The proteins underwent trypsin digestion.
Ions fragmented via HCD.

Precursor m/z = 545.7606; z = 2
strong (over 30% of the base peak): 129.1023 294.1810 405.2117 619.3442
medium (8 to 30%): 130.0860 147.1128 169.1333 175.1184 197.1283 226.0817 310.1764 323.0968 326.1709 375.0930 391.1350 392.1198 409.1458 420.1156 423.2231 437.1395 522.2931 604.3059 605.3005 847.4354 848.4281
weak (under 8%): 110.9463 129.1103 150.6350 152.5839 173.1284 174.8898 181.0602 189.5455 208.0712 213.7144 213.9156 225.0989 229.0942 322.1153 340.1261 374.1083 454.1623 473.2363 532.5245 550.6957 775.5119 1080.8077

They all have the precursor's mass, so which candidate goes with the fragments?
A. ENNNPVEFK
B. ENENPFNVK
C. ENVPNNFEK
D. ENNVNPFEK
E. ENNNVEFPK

ENNNPVEFK, labeled A. Matched b and y ions stand at 7 for A, 2 for B, 3 for C, 3 for D and 4 for E.

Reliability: 99%
Fragment assignments: y1 (147.1128), y2 (294.1810), y3 (423.2231), y4 (522.2931), y5 (619.3442), y5++ (310.1764), y7 (847.4354), y1-H2O (129.1023), y1-NH3 (130.0860), y3-H2O (405.2117), b2-H2O (226.0817), b3-H2O (340.1261), internal PV-CO (169.1333), internal PV (197.1283), internal NN (229.0942), internal PVE (326.1709), internal PVEF (473.2363)